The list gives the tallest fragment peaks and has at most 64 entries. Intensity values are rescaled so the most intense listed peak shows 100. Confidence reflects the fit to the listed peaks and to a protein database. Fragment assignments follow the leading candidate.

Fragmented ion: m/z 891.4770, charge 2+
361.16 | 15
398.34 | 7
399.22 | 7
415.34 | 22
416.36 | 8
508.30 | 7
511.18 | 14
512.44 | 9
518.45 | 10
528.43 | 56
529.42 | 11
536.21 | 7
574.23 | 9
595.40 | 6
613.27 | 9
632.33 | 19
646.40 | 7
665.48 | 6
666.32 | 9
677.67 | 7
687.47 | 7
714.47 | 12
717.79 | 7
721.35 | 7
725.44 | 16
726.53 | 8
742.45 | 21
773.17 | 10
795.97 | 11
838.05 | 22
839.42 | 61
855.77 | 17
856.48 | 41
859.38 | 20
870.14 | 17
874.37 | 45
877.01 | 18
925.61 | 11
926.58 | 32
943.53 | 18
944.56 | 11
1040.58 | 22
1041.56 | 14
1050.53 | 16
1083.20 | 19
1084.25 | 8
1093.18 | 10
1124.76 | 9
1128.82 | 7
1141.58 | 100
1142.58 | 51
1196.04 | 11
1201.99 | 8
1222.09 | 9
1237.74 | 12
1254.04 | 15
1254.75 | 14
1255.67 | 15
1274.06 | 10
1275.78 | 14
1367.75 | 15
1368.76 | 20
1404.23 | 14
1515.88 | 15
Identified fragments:
| m/z | ion |
|---|---|
| 361.16 | y3 +VDK |
| 508.30 | y4 +F |
| 595.40 | y5 +S |
| 839.42 | y7 +PF |
| 926.58 | y8 +S |
| 1141.58 | y10 +TN |
| 1254.75 | y11 +I |
| 1367.75 | y12 +L |
| 415.34 | b3 +(+26)-QLF |
| 528.43 | b4 +L |
| 856.48 | b7 +ITN |
| 943.53 | b8 +S |
| 398.34 | b3-NH3 |
| 725.44 | b6-NH3 |
| 925.61 | b8-H2O |
| 714.47 | a6 |
| 742.45 | y6 or b6 |
| 1040.58 | y9 or b9 |
| 416.36 | b3 isotope |
| 529.42 | b4 isotope |
| 726.53 | b6-NH3 isotope |
| 944.56 | b8 isotope |
| 1142.58 | y10 isotope |
Top hit: (+26)-QLFLITNSPFSFVDK
Match confidence: strong
Other possibilities: -
Calculated monoisotopic mass: 1780.9400 Da
Mass error: -0.3 ppm
Bonds covered: 8 of 14
Source protein: 5'-nucleotidase domain-containing protein 2 (NT5DC2, Q9H857)
Measured neutral mass: 1780.939 Da

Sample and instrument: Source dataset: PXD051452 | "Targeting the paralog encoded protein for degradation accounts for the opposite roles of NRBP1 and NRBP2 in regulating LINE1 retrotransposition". The specimen is from Homo sapiens. Conditions of this sample: strain: MCF-7; material: cells; extract: immunoprecipitate, in-gel trypsin digest. The enzyme used for digestion was trypsin. Fragment masses are of low resolution, good to about 0.5 m/z.